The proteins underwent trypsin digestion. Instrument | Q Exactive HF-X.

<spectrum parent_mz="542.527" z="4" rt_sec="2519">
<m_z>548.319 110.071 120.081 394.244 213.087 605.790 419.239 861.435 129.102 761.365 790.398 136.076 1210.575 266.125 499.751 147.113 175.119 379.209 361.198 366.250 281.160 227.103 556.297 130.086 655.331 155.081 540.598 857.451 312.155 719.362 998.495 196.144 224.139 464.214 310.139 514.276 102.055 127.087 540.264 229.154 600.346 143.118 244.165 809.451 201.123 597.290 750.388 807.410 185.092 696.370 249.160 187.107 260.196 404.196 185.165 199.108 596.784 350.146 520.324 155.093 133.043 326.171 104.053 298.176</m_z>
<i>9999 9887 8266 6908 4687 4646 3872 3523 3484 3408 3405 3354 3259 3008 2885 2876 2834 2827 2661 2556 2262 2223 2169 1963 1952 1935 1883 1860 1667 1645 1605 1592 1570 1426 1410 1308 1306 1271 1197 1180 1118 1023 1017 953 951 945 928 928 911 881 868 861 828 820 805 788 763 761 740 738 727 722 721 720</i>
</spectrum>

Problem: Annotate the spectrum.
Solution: y1 +R (175.12), y3 +PF (419.24), y4 +H (556.30), y5 +Y (719.36), y6 +A (790.40), y7 +A (861.44), y8 +H (998.50), y8^2 (499.75), y10 +PD (1210.58), y10^2 (605.79), y10^3 (404.20), y11^2 +V (655.33), y13^2 +PD (761.37), y14^3 +P (540.26), y10-H2O^2 (596.78), internal PG-CO (127.09), internal PG (155.08), internal PD-CO (185.09), internal PD (213.09), internal PPD (310.14), internal PDV (312.16), internal PDH (350.15), internal PGPPD (464.21), imm. H (110.07), imm. F (120.08), imm. Y (136.08), y14^3 13C (540.60), y10-H2O^2 13C (597.29)

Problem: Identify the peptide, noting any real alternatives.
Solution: [Gln->pyro-Glu]-QLGLPGPPDVPDHAAYHPFR - near certain

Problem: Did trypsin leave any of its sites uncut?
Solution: No.

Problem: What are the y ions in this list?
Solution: y1, y3, y4, y5, y6, y7, y8, y10, y11, y13 and y14.